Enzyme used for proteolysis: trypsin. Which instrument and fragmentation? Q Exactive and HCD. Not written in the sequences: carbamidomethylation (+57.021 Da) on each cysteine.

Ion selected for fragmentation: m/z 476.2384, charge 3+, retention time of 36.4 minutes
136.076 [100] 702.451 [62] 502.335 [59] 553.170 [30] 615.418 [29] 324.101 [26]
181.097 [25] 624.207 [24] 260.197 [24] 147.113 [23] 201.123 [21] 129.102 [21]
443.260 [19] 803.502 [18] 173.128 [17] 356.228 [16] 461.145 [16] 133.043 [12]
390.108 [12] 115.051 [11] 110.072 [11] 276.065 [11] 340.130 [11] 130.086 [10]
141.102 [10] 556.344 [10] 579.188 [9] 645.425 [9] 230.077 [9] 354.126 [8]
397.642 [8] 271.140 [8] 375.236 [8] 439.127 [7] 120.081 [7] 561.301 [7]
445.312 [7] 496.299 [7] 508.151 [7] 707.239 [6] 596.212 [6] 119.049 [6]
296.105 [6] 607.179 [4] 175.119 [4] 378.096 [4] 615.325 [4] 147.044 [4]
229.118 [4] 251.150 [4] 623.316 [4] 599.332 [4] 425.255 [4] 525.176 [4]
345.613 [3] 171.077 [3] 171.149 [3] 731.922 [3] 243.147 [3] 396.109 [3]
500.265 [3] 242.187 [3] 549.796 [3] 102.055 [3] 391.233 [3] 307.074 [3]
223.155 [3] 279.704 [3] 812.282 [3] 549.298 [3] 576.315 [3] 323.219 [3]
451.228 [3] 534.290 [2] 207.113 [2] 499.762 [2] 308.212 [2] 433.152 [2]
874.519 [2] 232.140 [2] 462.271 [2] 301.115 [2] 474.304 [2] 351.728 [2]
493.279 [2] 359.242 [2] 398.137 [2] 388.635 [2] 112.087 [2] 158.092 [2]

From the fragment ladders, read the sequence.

The 3+ precursor ion, m/z 476.2384, has neutral mass 1425.693 Da.

We read the y series from the C-terminus, starting from water plus a proton (19.018):
y1 147.113: +128.095 = K
y2 260.197: +113.084 = L/I
y(n) 502.335: +242.138 = a gap that could be E + L/I, or K + N
y(n) 615.418: +113.083 = L/I
y(n) 702.451: +87.033 = S
y(n) 803.502: +101.051 = T
Last y -> MH+ (whole peptide): 623.20 = an unresolved gap

b series, read from the N-terminus, beginning at a proton (1.007):
b2 324.101: +323.094 = a gap that could be C(+57.02) + Y
b3 439.127: +115.026 = D
b4 553.170: +114.043 = N
b5 624.207: +71.037 = A
b7 812.282: +188.075 = a gap that could be G + M, or S + T

These steps get as far as [323.094 Da]DNATSL[242.138 Da]LK, leaving the gaps open. L = Leu or Ile.

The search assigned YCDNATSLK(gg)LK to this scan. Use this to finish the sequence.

YC(cam) weighs 323.094, for the gap of 323.094.
K(gg) weighs 242.138, for the gap of 242.138.
Total: 1425.692 Da calculated, 1425.693 Da from the precursor.

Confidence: 0.99
Annotated peaks: y1-18 129.102; y1-17 130.086; C(cam) immonium 133.043; Y immonium 136.076; y1 147.113; internal-SL-28 173.128; internal-SL 201.123; internal-DN 230.077; y2-18 242.187; y2 260.197; internal-CD 276.065; a2 296.105; internal-DNA 301.115; y4^2 308.212; b2 324.101; y5^2 351.728; internal-LK(gg) 356.228; internal-CDN 390.108; b3 439.127; internal-SLK(gg) 443.260; internal-CDNA 461.145; y3 502.335; a4 525.176; b4 553.170; internal-SLK(gg)L 556.344; a5 596.212; b5-17 607.179; y4 615.418; y10-18^2 623.316; b5 624.207; y5 702.451; b6-18 707.239; y6 803.502; b7 812.282